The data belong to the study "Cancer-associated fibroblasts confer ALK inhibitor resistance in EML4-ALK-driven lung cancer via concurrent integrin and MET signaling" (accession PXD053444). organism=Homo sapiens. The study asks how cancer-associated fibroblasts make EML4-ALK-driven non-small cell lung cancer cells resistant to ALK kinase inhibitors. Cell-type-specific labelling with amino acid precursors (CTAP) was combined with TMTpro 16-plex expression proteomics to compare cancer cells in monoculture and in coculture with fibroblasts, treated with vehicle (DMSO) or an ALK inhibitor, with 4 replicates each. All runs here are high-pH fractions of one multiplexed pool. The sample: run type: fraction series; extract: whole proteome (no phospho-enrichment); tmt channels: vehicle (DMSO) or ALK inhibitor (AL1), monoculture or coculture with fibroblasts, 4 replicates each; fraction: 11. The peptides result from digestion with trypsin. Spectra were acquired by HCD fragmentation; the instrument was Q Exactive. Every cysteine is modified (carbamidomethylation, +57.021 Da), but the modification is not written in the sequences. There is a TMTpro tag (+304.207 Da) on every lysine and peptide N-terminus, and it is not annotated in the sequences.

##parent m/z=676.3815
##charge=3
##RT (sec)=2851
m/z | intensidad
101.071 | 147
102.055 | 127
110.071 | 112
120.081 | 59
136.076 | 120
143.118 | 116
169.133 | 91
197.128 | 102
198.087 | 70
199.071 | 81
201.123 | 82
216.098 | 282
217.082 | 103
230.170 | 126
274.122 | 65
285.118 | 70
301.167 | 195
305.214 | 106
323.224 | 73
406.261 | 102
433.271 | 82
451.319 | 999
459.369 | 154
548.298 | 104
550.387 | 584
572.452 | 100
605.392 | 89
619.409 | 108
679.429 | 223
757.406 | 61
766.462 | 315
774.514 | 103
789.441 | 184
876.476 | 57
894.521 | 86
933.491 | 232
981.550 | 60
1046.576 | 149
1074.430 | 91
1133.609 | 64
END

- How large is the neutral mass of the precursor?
  It is 2026.123 Da, since (m/z − 1.00728) × 3 gives that value.

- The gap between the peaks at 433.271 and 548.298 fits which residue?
  Peak-to-peak difference 115.027; matches aspartate (D), residue mass 115.027.

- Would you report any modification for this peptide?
  Modifications to report: none.

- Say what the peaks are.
  451.319 (y1), 550.387 (y2), 679.429 (y3), 766.462 (y4), 894.521 (y5), 981.550 (y6), 433.271 (b1), 548.298 (b2), 789.441 (b4), 876.476 (b5), 933.491 (b6), 1046.576 (b7), 1133.609 (b8), 198.087 (int(SQ-H2O)), 199.071 (int(SE-H2O)), 201.123 (int(IS)), 216.098 (int(SQ)), 217.082 (int(SE)), 101.071 (Q immonium), 102.055 (E immonium), 305.214 (intact tag)

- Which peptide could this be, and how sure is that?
  1. QDQISGLSQSEVK (prob. 0.99)